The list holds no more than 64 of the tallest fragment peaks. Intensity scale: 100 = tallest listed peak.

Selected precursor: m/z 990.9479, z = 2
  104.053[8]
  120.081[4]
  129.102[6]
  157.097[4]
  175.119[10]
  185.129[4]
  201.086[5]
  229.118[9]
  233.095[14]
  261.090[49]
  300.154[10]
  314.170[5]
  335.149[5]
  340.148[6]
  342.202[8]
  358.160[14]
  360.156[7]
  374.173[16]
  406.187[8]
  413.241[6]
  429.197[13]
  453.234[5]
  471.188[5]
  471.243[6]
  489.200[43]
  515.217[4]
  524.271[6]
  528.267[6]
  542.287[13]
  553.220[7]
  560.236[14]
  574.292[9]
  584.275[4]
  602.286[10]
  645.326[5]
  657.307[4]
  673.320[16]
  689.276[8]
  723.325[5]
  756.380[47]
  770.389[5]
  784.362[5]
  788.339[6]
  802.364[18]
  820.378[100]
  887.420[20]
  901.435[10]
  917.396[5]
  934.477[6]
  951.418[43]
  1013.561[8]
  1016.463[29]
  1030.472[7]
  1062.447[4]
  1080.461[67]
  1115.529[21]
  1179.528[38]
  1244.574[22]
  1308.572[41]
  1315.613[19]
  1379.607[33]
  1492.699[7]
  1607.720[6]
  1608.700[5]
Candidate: MELDLAEVEMPGLM(ox)AC(cam)R - high
Modifications: oxidation on M14 and carbamidomethylation on C16 | Error: -0.6 ppm | Cleavages seen: 14 of 16 | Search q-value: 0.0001 | From protein: Adenosylhomocysteinase (AXG93_4360s1170, A0A176W2L4)
Assignments:
y7	820.378
y9	1080.461
b2	261.090
y7-CH4SO	756.380
b4	489.200
y8	951.418
y11	1308.572
y10	1179.528
y12	1379.607
y9-CH4SO	1016.463
y11-CH4SO	1244.574
y10-CH4SO	1115.529
y8-CH4SO	887.420
y12-CH4SO	1315.613
b7	802.364
b3	374.173
b6	673.320
int(ELD)	358.160
a2	233.095
int(DLAE)	429.197
y1	175.119
int(DLA)	300.154
b8	901.435
b5	602.286
int(LD)	229.118
a5	574.292
int(LDL)	342.202
y3	406.187
imm(M)	104.053
y13	1492.699
b9	1030.472
y4	553.220
int(VEM)	360.156
int(ELDL)	471.243
int(LDLA)	413.241
y14	1607.720
int(ELD-H2O)	340.148
a6	645.326
y6	723.325
int(AE)	201.086
y2	335.149
int(LAE)	314.170
b4-H2O	471.188
int(LA)	185.129
y9-H2O	1062.447
b5-H2O	584.275

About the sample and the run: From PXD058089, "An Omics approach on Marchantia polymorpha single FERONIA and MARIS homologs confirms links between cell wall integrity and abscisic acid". In terms of species, the sample is from Marchantia polymorpha. Experimental condition: run type: fraction series; material: thallus with rhizoids; pooled conditions: Tak-1, Tak-2, Mpfer-1, Mpmri-1; extract: strong cation exchange fractionation; fraction: SCX fraction 7. The proteins had been digested by trypsin. The mass spectrometer used was Q Exactive Plus, with HCD as the fragmentation method.